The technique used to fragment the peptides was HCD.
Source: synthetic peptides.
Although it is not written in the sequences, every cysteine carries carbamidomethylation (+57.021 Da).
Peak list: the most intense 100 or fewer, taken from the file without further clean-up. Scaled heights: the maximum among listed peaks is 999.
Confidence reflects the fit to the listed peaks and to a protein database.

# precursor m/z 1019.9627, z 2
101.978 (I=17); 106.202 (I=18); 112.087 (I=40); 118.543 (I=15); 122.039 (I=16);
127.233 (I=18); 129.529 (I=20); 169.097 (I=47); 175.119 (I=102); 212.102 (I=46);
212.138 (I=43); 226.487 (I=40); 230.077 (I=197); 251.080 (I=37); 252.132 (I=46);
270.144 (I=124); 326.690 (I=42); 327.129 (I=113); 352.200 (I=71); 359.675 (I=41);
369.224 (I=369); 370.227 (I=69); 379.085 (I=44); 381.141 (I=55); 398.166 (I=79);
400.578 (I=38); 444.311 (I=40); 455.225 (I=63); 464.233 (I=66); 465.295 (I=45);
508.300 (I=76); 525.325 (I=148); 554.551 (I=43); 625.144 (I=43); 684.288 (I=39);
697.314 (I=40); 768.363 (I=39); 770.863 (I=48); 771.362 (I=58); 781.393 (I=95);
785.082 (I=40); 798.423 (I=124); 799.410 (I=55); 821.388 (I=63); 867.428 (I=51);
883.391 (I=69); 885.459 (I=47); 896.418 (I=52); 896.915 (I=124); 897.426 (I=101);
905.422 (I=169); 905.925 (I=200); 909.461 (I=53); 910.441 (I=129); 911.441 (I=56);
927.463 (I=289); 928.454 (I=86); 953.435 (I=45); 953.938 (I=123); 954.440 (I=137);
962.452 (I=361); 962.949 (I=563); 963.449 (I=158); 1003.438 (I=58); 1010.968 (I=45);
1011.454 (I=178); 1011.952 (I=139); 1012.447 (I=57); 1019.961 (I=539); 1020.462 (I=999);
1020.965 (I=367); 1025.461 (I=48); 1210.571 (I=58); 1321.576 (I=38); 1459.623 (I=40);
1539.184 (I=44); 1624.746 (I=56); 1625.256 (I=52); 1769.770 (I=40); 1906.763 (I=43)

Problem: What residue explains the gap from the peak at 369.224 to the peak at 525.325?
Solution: The gap is 156.101, which matches arginine (R), residue mass 156.101.

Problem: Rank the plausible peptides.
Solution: DNPATGQQNADEGSERPPR
Confidence: 99%

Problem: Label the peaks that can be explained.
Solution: imm R-NH3 at 112.087 | internal PA at 169.097 | y1 at 175.119 | internal NP at 212.102 | b2 at 230.077 | internal PAT-H2O at 252.132 | internal PAT at 270.144 | b3 at 327.129 | y3-NH3 at 352.200 | y3 at 369.224 | y3 isotope at 370.227 | b4-NH3 at 381.141 | b4 at 398.166 | internal PATGQ at 455.225 | y4-NH3 at 508.300 | y4 at 525.325 | b7 at 684.288 | y14++ at 770.863 | y14++ isotope at 771.362 | y7-NH3 at 781.393 | y7 at 798.423 | y15++ at 821.388 | y17-H2O++ at 896.418 | y17-NH3++ at 896.915 | y17++ at 905.422 | y17++ isotope at 905.925 | y8-H2O at 909.461 | y8-NH3 at 910.441 | y8-NH3 isotope at 911.441 | y8 at 927.463 | y18-H2O++ at 953.435 | y18-NH3++ at 953.938 | y18-NH3++ isotope at 954.440 | y18++ at 962.452 | y18++ isotope at 962.949 | y18++ 2nd isotope at 963.449 | p-NH3++ at 1011.454 | p-NH3++ isotope at 1011.952 | p-NH3++ 2nd isotope at 1012.447 | p++ at 1019.961 | p++ isotope at 1020.462 | p++ 2nd isotope at 1020.965 | y9-NH3 at 1025.461

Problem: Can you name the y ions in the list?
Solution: y1, y3, y4, y7, y8, y14, y15, y17 and y18.

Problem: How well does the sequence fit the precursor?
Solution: Calc. m/z 1019.9623, error +0.4 ppm.